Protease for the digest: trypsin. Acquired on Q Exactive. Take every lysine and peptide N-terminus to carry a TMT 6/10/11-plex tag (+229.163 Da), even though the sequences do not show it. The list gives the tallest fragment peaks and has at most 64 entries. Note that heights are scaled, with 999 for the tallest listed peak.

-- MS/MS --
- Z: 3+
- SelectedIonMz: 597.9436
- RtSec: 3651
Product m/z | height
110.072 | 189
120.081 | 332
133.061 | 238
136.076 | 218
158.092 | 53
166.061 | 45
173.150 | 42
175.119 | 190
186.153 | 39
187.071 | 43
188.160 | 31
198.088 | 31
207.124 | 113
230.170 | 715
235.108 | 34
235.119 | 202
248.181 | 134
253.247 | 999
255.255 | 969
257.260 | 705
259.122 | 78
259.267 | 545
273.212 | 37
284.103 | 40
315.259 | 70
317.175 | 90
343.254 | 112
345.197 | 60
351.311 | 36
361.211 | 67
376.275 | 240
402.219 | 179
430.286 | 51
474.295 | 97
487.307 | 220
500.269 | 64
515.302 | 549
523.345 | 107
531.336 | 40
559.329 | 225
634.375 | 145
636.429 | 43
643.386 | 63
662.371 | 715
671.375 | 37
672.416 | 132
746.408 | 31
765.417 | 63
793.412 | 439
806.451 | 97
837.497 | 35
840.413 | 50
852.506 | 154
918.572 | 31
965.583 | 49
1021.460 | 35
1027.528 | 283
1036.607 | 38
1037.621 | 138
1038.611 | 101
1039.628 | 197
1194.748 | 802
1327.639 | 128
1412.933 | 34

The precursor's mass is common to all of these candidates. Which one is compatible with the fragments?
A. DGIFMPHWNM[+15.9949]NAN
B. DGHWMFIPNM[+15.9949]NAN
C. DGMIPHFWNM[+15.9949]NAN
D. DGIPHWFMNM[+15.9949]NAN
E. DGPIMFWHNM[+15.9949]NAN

Choice A, DGIFMPHWNM[+15.9949]NAN. Number of matched b and y ions: 8 for A, 4 for B, 5 for C, 5 for D and 4 for E.

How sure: high, 98%
Labelled peaks: 110.072: immonium H, 120.081: immonium F, 133.061: y1, 187.071: y2-NH3, 230.170: cleaved tag, 345.197: b1, 402.219: b2, 487.307: a3, 515.302: b3, 634.375: a4, 662.371: b4, 765.417: a5, 793.412: b5, 1027.528: b7, 1327.639: b9